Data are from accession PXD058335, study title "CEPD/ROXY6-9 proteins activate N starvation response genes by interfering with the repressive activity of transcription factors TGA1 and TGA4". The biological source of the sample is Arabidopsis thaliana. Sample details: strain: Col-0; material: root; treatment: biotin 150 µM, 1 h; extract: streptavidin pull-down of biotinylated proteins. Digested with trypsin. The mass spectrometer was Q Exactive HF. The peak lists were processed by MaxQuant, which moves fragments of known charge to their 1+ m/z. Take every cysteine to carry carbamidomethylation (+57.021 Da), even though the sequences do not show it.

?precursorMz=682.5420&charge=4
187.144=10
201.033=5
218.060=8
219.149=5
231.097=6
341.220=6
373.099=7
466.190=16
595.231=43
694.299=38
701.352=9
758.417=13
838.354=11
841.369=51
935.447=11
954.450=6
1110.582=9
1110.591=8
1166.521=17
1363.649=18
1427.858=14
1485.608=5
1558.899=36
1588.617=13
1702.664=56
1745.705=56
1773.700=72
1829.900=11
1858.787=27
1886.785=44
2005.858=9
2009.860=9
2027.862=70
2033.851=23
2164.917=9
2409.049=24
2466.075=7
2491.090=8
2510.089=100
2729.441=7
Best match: GCTMLHPGYGFLSENALFVEMCR plus a calcium ion in place of two protons (+37.947 Da), site not determined
ID confidence: 90%
Lower-ranked matches: none
Fragment annotation: y21 at 2510.089 | b16 at 1773.700 | y17 at 2027.862 | a16 at 1745.705 | b15 at 1702.664 | y6 at 841.369 | b17 at 1886.785 | y4 at 595.231 | y5 at 694.299 | a17 at 1858.787 | y20 at 2409.049 | b18 at 2033.851 | y3 at 466.190 | b14 at 1588.617 | a18 at 2005.858 | y18 at 2164.917 | y17-H2O at 2009.860 | b2 at 218.060 | y7 at 954.450